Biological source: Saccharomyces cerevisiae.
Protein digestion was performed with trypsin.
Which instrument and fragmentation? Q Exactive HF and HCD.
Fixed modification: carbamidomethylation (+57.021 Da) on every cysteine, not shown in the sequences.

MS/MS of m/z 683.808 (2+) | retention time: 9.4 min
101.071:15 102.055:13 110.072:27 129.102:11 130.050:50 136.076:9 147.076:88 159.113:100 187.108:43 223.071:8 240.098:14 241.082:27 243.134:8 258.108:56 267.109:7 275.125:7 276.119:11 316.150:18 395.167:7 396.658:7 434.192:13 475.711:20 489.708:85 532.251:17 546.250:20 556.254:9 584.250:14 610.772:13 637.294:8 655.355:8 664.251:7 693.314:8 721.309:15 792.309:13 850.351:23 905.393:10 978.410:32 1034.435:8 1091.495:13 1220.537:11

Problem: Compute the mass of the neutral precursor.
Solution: With 1.00728 as the proton mass, (m/z − 1.00728) × 2 = 1365.601 Da.

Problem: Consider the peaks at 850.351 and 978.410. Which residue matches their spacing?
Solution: The spacing of 128.059 matches glutamine (Q), whose residue mass is 128.059.

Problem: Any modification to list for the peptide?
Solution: Negative.

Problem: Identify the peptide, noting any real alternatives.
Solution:
  SVEMHHEQLEQ [0.99]

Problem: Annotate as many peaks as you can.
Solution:
- 101.071: imm Q
- 102.055: imm E
- 110.072: imm H
- 130.050: y1-NH3
- 147.076: y1
- 159.113: a2
- 187.108: b2
- 243.134: internal-LE
- 258.108: y2-H2O
- 267.109: internal-HE
- 275.125: internal-HH
- 276.119: y2
- 316.150: b3
- 395.167: internal-HEQ
- 489.708: b8^2
- 546.250: b9^2
- 556.254: a5
- 584.250: b5
- 610.772: b10^2
- 693.314: a6
- 721.309: b6
- 850.351: b7
- 978.410: b8
- 1034.435: y8-NH3
- 1091.495: b9
- 1220.537: b10

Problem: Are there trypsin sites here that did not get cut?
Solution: Missed cleavages: none.